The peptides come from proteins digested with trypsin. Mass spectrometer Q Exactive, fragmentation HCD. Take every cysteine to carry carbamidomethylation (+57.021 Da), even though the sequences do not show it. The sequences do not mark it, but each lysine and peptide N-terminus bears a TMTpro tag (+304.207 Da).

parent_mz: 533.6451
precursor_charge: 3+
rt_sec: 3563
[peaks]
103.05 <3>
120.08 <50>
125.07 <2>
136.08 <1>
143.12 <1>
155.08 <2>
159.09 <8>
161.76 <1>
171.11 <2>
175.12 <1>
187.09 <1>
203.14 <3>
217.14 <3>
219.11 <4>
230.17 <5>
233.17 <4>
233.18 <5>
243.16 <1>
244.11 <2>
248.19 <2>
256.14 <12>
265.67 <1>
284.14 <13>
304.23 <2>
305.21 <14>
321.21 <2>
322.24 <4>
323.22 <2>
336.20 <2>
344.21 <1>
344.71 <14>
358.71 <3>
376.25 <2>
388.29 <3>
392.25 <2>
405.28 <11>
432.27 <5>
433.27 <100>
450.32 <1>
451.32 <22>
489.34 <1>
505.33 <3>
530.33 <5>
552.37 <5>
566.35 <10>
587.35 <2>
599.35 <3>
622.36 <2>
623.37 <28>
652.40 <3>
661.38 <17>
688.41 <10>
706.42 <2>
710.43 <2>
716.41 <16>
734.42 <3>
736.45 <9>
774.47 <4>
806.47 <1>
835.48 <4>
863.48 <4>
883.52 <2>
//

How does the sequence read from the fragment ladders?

The 3+ precursor at m/z 533.6451 corresponds to a neutral mass of 1597.913 Da.

Series: y; read from: C-terminus; start: water plus a proton (19.018):
y1 451.32: +432.30 = K(+304.21)
y2 566.35: +115.03 = D
y3 623.37: +57.02 = G
y4 736.45: +113.08 = L/I
y5 883.52: +147.07 = F
What remains between the final y ion and the whole peptide (MH+)? 715.40 = residues left unassigned

b series | from N-terminus | start H+ (1.007):
b1 433.27: +432.26 = Q with the terminal +304.21
b2 530.33: +97.06 = P
b3 716.41: +186.08 = W
b4 863.48: +147.07 = F

Result: QPWFLGDK, 1597.911 Da (calculated). The masses do not tell L from I, so that choice is not read from the ladders.

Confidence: very high, 99%
What each peak is: 120.08 immonium F, 143.12 internal LG-CO, 159.09 immonium W, 171.11 internal LG, 256.14 internal PW-CO, 284.14 internal PW, 305.21 whole tag, 405.28 a1, 433.27 b1, 451.32 y1, 530.33 b2, 566.35 y2, 623.37 y3, 688.41 a3, 716.41 b3, 736.45 y4, 835.48 a4, 863.48 b4, 883.52 y5